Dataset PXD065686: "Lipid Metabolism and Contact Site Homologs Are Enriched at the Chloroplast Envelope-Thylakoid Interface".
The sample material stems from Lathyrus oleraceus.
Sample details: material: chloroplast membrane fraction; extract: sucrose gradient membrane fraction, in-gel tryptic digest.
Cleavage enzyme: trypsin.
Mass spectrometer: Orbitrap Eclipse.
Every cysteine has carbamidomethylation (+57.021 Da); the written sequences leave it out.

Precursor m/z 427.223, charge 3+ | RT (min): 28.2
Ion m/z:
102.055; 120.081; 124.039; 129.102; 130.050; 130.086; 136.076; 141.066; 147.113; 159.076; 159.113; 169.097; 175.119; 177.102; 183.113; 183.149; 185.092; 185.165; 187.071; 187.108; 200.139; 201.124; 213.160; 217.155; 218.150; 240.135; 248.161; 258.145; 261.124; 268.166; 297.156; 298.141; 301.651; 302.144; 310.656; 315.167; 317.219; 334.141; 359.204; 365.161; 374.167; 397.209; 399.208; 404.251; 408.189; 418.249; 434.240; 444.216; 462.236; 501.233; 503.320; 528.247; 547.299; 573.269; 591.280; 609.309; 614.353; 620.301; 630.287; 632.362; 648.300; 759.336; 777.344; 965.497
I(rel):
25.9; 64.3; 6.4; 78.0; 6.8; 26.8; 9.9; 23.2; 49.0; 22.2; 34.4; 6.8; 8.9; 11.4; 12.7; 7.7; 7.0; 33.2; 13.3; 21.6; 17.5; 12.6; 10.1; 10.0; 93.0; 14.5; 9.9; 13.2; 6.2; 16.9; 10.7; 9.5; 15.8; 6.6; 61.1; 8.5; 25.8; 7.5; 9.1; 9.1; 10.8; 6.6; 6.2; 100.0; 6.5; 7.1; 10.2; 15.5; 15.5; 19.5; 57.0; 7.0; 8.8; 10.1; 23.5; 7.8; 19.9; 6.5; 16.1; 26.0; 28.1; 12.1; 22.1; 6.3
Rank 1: GEKEGFEVSVAK
Certainty: 0.99
Molecular formula: C56H90N14O20
Intensity explained: 69%
Bonds covered: 9 of 11
Protein's organism: Pisum sativum
Matched peaks:
| m/z | ion |
|---|---|
| 147.113 | y_1+ +K |
| 218.150 | y_2+ +A |
| 317.219 | y_3+ +V |
| 159.113 | y_3++ |
| 404.251 | y_4+ +S |
| 503.320 | y_5+ +V |
| 632.362 | y_6+ +E |
| 965.497 | y_9+ +EGF |
| 547.299 | y_10++ +K |
| 187.071 | b_2+ +GE |
| 315.167 | b_3+ +K |
| 501.233 | b_5+ +EG |
| 648.300 | b_6+ +F |
| 777.344 | b_7+ +E |
| 129.102 | y_1-H2O+ |
| 130.086 | y_1-NH3+ |
| 200.139 | y_2-H2O+ |
| 201.124 | y_2-NH3+ |
| 614.353 | y_6-H2O+ |
| 297.156 | b_3-H2O+ |
| 298.141 | b_3-NH3+ |
| 630.287 | b_6-H2O+ |
| 759.336 | b_7-H2O+ |
| 159.076 | a_2+ |
| 620.301 | a_6+ |
| 169.097 | int. VS-H2O |
| 187.108 | int. VS |
| 240.135 | int. EK-H2O |
| 258.145 | int. EK |
| 334.141 | int. EGF |
| 462.236 | int. KEGF |
| 102.055 | imm. E |
| 120.081 | imm. F |